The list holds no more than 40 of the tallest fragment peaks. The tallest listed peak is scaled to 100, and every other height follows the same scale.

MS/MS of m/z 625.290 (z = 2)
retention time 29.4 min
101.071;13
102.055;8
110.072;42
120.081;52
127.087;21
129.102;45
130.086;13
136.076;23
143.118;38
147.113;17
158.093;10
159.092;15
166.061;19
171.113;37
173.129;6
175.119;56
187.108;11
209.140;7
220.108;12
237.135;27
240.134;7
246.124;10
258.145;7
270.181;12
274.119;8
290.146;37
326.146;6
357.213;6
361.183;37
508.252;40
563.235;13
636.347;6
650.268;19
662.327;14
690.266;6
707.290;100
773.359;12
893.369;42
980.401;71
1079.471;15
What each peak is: y1 +R = 175.119, y5 = 563.235, y6 +S = 650.268, y7 +G = 707.290, y8 +W = 893.369, y9 +S = 980.401, y10 +V = 1079.471, b2 +GI = 171.113, b3 +V = 270.181, b4 +S = 357.213, y1-NH3 = 158.093, y7-NH3 = 690.266, a2 = 143.118, int. VS = 187.108, int. SW-CO = 246.124, int. SW = 274.119, immonium W = 159.092
Possible peptides:
1. GIVSWGSGC[+57.0215]GNR | 99%
Modifications: carbamidomethylation on C9; Formula: C51H80N18O17S

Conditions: Proteolysis was carried out with trypsin. Acquisition instrument: Q Exactive HF-X.